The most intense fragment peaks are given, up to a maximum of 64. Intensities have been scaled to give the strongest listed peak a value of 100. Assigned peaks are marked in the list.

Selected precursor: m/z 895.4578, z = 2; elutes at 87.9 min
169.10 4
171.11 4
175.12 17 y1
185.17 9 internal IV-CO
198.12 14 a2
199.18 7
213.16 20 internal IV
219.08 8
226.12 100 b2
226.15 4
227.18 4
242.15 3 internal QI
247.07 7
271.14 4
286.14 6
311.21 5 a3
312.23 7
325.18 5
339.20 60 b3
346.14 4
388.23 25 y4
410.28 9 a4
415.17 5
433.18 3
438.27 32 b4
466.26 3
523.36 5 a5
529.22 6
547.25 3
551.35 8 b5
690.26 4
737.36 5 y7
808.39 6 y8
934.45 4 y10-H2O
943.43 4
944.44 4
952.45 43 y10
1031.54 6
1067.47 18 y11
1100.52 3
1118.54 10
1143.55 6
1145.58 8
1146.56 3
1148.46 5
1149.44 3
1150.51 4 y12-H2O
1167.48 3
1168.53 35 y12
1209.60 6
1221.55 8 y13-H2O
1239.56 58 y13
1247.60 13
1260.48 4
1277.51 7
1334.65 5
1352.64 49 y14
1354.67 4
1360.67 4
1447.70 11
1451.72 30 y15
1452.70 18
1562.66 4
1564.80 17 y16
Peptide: PQIVLATDGSAFSDAAAR
Estimated probability: 99%
Next best: none close
Precursor error: +0.2 ppm
Share of listed intensity explained: 73%
Source protein: Universal stress protein, UspA family (uspA1, Q1LR82)
Residues: 2-19
Measured neutral mass: 1788.901 Da
Residues whose order the peaks leave open: P1-Q2, G9-S10, F12-D14

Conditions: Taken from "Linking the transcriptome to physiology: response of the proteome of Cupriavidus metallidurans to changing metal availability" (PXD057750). The sample comes from Cupriavidus metallidurans CH34. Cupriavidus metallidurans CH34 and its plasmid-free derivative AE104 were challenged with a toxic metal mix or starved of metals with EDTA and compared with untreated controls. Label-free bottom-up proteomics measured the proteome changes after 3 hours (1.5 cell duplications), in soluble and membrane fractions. Sample conditions: medium: Tris-buffered mineral salt medium with sodium gluconate. The digestion used trypsin. The mass spectrometer used was Orbitrap Exploris 480, with HCD as the fragmentation method.